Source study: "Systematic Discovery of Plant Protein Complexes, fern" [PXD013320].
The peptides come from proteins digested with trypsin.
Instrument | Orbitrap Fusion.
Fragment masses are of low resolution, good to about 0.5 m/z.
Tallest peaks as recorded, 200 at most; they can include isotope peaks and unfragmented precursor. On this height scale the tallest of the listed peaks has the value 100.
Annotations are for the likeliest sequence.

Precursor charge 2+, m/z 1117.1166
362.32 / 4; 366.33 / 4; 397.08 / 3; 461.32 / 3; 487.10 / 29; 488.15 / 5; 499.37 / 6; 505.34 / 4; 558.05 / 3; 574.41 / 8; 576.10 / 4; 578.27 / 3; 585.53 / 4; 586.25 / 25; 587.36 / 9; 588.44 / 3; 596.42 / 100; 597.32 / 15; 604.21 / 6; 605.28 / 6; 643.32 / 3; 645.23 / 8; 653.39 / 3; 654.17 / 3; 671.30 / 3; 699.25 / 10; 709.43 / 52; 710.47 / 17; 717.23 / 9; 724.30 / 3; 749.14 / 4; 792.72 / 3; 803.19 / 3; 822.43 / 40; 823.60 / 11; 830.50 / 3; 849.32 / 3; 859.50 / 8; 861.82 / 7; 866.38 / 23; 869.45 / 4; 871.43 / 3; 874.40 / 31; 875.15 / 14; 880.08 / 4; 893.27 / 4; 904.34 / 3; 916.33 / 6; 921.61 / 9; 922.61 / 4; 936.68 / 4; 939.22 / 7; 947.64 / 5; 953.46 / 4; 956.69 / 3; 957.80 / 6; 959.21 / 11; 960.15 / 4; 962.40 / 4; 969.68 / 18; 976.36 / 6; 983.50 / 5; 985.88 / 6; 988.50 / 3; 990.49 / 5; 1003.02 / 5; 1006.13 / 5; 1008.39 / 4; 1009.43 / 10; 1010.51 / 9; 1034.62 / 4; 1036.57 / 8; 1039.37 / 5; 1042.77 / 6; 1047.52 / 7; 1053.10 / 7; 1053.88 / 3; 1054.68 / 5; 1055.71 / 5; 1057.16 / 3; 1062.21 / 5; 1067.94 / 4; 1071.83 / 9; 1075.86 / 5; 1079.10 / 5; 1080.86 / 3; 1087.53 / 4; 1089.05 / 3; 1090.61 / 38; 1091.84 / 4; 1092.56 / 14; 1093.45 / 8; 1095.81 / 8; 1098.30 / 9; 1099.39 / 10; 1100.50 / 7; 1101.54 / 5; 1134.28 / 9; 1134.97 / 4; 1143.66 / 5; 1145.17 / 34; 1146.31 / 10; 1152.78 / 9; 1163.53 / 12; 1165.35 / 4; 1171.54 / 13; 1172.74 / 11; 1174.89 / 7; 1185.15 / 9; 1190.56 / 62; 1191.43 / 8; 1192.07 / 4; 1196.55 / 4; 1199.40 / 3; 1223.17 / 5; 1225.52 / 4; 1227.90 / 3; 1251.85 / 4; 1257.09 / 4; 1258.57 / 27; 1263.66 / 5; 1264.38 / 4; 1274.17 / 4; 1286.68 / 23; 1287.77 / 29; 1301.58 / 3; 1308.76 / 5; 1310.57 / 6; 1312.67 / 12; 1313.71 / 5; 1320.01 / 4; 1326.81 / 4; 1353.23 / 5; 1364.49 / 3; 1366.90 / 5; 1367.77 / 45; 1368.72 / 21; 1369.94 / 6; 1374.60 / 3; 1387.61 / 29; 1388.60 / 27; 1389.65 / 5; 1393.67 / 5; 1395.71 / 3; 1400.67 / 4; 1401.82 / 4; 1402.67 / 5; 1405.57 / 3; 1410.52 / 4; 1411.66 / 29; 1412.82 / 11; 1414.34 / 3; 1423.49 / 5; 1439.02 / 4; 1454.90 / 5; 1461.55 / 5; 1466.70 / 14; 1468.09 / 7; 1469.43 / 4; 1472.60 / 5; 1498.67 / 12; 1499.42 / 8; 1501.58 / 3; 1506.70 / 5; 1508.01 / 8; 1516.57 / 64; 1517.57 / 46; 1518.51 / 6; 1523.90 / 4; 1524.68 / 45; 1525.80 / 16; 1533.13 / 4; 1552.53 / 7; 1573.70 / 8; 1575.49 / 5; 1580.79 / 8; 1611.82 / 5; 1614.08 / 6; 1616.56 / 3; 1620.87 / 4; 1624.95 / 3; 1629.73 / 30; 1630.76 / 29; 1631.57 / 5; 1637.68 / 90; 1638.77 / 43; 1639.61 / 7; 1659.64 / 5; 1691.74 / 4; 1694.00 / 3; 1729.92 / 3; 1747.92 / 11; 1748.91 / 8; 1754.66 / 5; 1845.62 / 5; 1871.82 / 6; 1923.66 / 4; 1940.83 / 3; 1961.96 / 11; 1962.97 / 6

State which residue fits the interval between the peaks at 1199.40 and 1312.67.
Subtraction gives 113.27, which matches the residue mass of leucine or isoleucine (L/I) (113.08).

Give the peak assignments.
499.37 → y_5
596.42 → y_6 +P
709.43 → y_7 +I
822.43 → y_8 +I
921.61 → y_9 +V
1034.62 → y_10 +L
1163.53 → y_11 +E
1367.77 → y_13 +GM(ox)
1466.70 → y_14 +V
1747.92 → y_17 +PAL
874.40 → y_17^2
866.38 → b_8
1199.40 → b_11 +GM(ox)E
1312.67 → b_12 +L
1411.66 → b_13 +V
1524.68 → b_14 +I
1637.68 → b_15 +I
1961.96 → b_19
1729.92 → y_17-18
849.32 → b_8-17
1393.67 → b_13-18
1506.70 → b_14-18
1620.87 → b_15-17
1171.54 → a_11
597.32 → y_6 13C
710.47 → y_7 13C
823.60 → y_8 13C
922.61 → y_9 13C
1313.71 → b_12 13C
1368.72 → y_13 13C
1412.82 → b_13 13C
1525.80 → b_14 13C
1638.77 → b_15 13C
1748.91 → y_17 13C
1962.97 → b_19 13C

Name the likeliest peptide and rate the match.
DQLEPALVGM(ox)ELVIIPAGVPR [secure]

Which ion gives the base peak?
m/z 596.42: y_6, the last 6 residues (PAGVPR), charge 1+.

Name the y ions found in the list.
y5, y6, y7, y8, y9, y10, y11, y13, y14 and y17.